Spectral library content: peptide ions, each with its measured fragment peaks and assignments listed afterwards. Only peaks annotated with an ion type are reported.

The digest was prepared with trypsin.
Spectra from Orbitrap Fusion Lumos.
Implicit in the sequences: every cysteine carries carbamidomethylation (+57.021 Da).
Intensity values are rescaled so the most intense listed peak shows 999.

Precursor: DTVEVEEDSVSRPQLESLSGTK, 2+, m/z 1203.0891
ion at 129.102, 168 <y1-H2O>
ion at 130.086, 126 <y1-NH3>
ion at 147.113, 270 <y1>
ion at 173.128, 65 <internal TV-CO>
ion at 189.087, 140 <a2>
ion at 199.071, 203 <b2-H2O>
ion at 201.123, 154 <internal TV>
ion at 217.082, 339 <b2>
ion at 226.119, 53 <internal PQ>
ion at 229.118, 372 <internal VE>
ion at 230.149, 68 <y2-H2O>
ion at 248.161, 228 <y2>
ion at 288.153, 60 <a3>
ion at 298.139, 999 <b3-H2O>
ion at 305.181, 433 <y3>
ion at 316.149, 263 <b3>
ion at 330.166, 84 <internal TVE>
ion at 358.158, 70 <internal EVE>
ion at 374.203, 84 <y4-H2O>
ion at 392.213, 742 <y4>
ion at 417.199, 86 <a4>
ion at 427.182, 156 <b4-H2O>
ion at 445.192, 878 <b4>
ion at 468.244, 54 <internal PQLE>
ion at 505.299, 129 <y5>
ion at 526.250, 94 <b5-H2O>
ion at 544.260, 236 <b5>
ion at 592.327, 351 <y6>
ion at 721.370, 171 <y7>
ion at 834.448, 137 <y8>
ion at 866.936, 96 <y16(2+)>
ion at 931.461, 95 <y17(2+)>
ion at 1037.003, 85 <y19-NH3(2+)>
ion at 1059.565, 471 <y10>
ion at 1137.069, 67 <y21-NH3(2+)>
ion at 1194.073, 358 <prec-H2O(2+)>
ion at 1215.662, 69 <y11>
ion at 1302.709, 318 <y12>
ion at 1346.598, 331 <b12>
ion at 1401.750, 111 <y13>
ion at 1488.796, 799 <y14>
ion at 1603.823, 240 <y15>
ion at 1732.853, 210 <y16>
ion at 1861.909, 114 <y17>
ion at 1960.970, 360 <y18>
ion at 2090.001, 213 <y19>
ion at 2189.085, 119 <y20>
ion at 2290.136, 246 <y21>
Match probability: 99%

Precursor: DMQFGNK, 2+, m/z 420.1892
ion at 101.071, 227 <imm Q>
ion at 104.053, 143 <imm M>
ion at 120.081, 155 <imm F>
ion at 129.102, 599 <y1-H2O>
ion at 130.086, 109 <y1-NH3>
ion at 147.113, 196 <y1>
ion at 219.080, 999 <a2>
ion at 229.063, 81 <b2-H2O>
ion at 244.129, 71 <y2-NH3>
ion at 247.074, 130 <b2>
ion at 261.155, 181 <y2>
ion at 301.151, 44 <y3-NH3>
ion at 318.177, 404 <y3>
ion at 375.134, 51 <b3>
ion at 447.197, 83 <internal QFGN>
ion at 465.245, 527 <y4>
ion at 576.278, 602 <y5-NH3>
ion at 593.303, 207 <y5>
Match probability: 99%

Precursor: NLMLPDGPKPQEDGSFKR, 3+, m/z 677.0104
ion at 104.053, 72 <imm M>
ion at 120.081, 29 <imm F>
ion at 127.086, 16 <internal GP-CO>
ion at 155.081, 30 <internal GP>
ion at 158.092, 19 <y1-NH3>
ion at 175.119, 195 <y1>
ion at 200.139, 299 <a2>
ion at 213.086, 16 <internal PD>
ion at 217.137, 38 <internal LM-CO>
ion at 226.118, 32 <internal PQ>
ion at 226.154, 64 <internal PK>
ion at 228.134, 178 <b2>
ion at 245.130, 23 <internal LM>
ion at 270.108, 26 <internal PDG>
ion at 283.175, 65 <internal GPK>
ion at 342.150, 21 <b3-NH3>
ion at 359.174, 227 <b3>
ion at 495.256, 64 <internal PDGPK>
ion at 594.335, 128 <y5>
ion at 838.405, 33 <b8>
ion at 1063.513, 448 <y9>
ion at 1288.667, 30 <y11>
ion at 1327.669, 30 <y12-H2O>
ion at 1345.683, 398 <y12>
ion at 1460.710, 98 <y13>
ion at 1539.750, 169 <y14-H2O>
ion at 1557.760, 999 <y14>
ion at 1670.843, 270 <y15>
ion at 1801.887, 283 <y16>
Match probability: 99%

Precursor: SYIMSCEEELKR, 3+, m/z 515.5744
ion at 133.043, 72 <imm C(cam)>
ion at 136.076, 189 <imm Y>
ion at 175.119, 210 <y1>
ion at 223.107, 824 <a2>
ion at 251.102, 251 <b2>
ion at 545.342, 81 <y4>
ion at 656.372, 404 <y5-H2O>
ion at 674.381, 120 <y5>
ion at 803.419, 264 <y6>
ion at 963.455, 276 <y7>
ion at 1050.485, 999 <y8>
ion at 1181.525, 499 <y9>
ion at 1294.608, 222 <y10>
Match probability: 99%

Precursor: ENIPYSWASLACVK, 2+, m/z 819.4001
ion at 136.076, 61 <imm Y>
ion at 173.128, 139 <internal SL-CO>
ion at 201.123, 59 <internal SL>
ion at 216.098, 55 <a2>
ion at 226.082, 354 <b2-H2O>
ion at 227.065, 38 <b2-NH3>
ion at 233.128, 193 <internal PY-CO>
ion at 244.092, 708 <b2>
ion at 261.122, 98 <internal PY>
ion at 330.143, 55 <internal PYS-H2O>
ion at 348.154, 127 <internal PYS>
ion at 357.176, 58 <b3>
ion at 406.211, 111 <y3>
ion at 477.249, 148 <y4>
ion at 590.331, 72 <y5>
ion at 605.273, 47 <internal PYSWA>
ion at 632.316, 31 <y11-H2O(2+)>
ion at 677.364, 216 <y6>
ion at 748.400, 236 <y7>
ion at 934.480, 172 <y8>
ion at 1021.512, 376 <y9>
ion at 1184.575, 115 <y10>
ion at 1281.627, 999 <y11>
Match probability: 99%

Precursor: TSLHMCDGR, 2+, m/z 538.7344
ion at 110.071, 238 <imm H>
ion at 158.092, 17 <y1-NH3>
ion at 161.092, 46 <a2>
ion at 171.076, 17 <b2-H2O>
ion at 175.118, 31 <y1>
ion at 189.086, 58 <b2>
ion at 223.155, 27 <internal LH-CO>
ion at 232.140, 343 <y2>
ion at 251.150, 49 <internal LH>
ion at 269.107, 31 <internal HM>
ion at 284.160, 50 <b3-H2O>
ion at 338.180, 20 <internal SLH>
ion at 347.170, 23 <y3>
ion at 411.234, 73 <a4>
ion at 439.232, 79 <b4>
ion at 507.197, 206 <y4>
ion at 529.733, 51 <prec-H2O(2+)>
ion at 544.166, 55 <internal HMCD>
ion at 638.237, 562 <y5>
ion at 775.295, 999 <y6>
ion at 845.333, 61 <b7>
ion at 888.380, 296 <y7>
ion at 975.415, 96 <y8>
ion at 1076.455, 459 <prec>
Match probability: 99%